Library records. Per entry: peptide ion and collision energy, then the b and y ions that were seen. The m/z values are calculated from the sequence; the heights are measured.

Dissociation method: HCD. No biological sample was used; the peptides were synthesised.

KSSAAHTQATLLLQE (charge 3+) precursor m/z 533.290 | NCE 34
148.060 100 y1
216.134 2 b2
276.119 10 y2
389.203 3 y3
406.206 5 b8++
441.725 10 b9++
445.241 2 b5
492.249 47 b10++
548.791 68 b11++
605.333 42 b12++
612.833 3 y11++
661.875 7 b13++
683.347 2 b7
735.383 5 y14++
811.406 2 b8
882.443 3 b9
983.490 4 b10
1096.575 5 b11
1209.659 3 b12

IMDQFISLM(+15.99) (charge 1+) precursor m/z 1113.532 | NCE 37
166.053 100 y1
245.132 71 b2
279.137 37 y2
360.159 53 b3
366.169 10 y3
488.217 28 b4
635.286 25 b5

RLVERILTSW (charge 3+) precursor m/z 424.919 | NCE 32
205.097 96 y1
270.192 10 b2
292.129 26 y2
327.706 91 b5++
369.261 9 b3
384.248 28 b6++
440.790 44 b7++
491.314 60 b8++
498.303 24 b4
534.830 100 b9++